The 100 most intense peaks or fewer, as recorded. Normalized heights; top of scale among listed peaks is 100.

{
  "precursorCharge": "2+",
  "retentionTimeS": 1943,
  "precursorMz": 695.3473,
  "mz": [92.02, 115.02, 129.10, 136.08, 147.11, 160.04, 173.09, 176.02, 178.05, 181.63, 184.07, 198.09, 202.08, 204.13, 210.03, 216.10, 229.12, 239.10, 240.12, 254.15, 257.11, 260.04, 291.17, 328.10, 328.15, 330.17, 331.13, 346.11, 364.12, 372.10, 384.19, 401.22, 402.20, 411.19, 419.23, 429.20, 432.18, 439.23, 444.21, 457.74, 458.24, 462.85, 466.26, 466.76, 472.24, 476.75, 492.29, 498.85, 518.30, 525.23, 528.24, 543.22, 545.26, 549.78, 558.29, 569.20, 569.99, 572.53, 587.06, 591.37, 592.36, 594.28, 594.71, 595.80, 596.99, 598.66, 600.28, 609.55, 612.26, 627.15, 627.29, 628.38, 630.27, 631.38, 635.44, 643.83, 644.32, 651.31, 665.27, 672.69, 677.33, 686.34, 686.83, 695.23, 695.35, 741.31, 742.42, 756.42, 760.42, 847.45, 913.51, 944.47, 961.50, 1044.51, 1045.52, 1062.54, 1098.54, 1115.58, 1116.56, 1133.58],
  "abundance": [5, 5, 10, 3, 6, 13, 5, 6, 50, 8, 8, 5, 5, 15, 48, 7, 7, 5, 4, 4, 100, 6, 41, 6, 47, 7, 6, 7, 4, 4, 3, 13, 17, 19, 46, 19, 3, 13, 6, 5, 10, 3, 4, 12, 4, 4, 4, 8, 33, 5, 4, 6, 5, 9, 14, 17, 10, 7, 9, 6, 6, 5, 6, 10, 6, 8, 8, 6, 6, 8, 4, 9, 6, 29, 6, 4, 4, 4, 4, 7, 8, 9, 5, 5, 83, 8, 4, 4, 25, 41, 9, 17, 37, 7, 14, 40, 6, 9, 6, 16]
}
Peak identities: 129.10 -> y1-H2O, 147.11 -> y1, 173.09 -> int. AT, 184.07 -> int. NS-H2O, 198.09 -> int. TN-H2O, 202.08 -> int. NS, 204.13 -> y2, 216.10 -> int. TN, 229.12 -> a2, 239.10 -> b2-H2O, 257.11 -> b2, 291.17 -> y3, 328.15 -> b3, 330.17 -> int. SEL, 331.13 -> int. NSE, 401.22 -> y4-H2O, 402.20 -> y4-NH3, 411.19 -> b4-H2O, 419.23 -> y4, 429.20 -> b4, 444.21 -> int. NSEL, 472.24 -> y9-H2O^2+, 518.30 -> y5, 525.23 -> b5-H2O, 558.29 -> y11-H2O^2+, 612.26 -> b6-H2O, 630.27 -> b6, 631.38 -> y6, 686.34 -> parent-H2O^2+, 695.35 -> parent^2+, 741.31 -> b7-H2O, 760.42 -> y7, 847.45 -> y8, 944.47 -> y9-NH3, 961.50 -> y9, 1045.52 -> y10-NH3, 1062.54 -> y10, 1115.58 -> y11-H2O, 1116.56 -> y11-NH3, 1133.58 -> y11
Possible identities:
  [Formyl]-EVATNSELVQSGK 90%
Formula: C57H96N16O24; Monoisotopic mass: 1388.6783 Da; Precursor error: +1.2 ppm; Intensity explained: 63%; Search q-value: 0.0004; Residues the ladder does not order: E1-V2

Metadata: The analysed material came from Mus musculus. Recorded for this sample: material: keratinocytes; genotype: Cre-inducible TurboID-MAP3K1 transgenic. The proteins underwent trypsin digestion. The measurements used Orbitrap Eclipse as the mass spectrometer and HCD for fragmentation.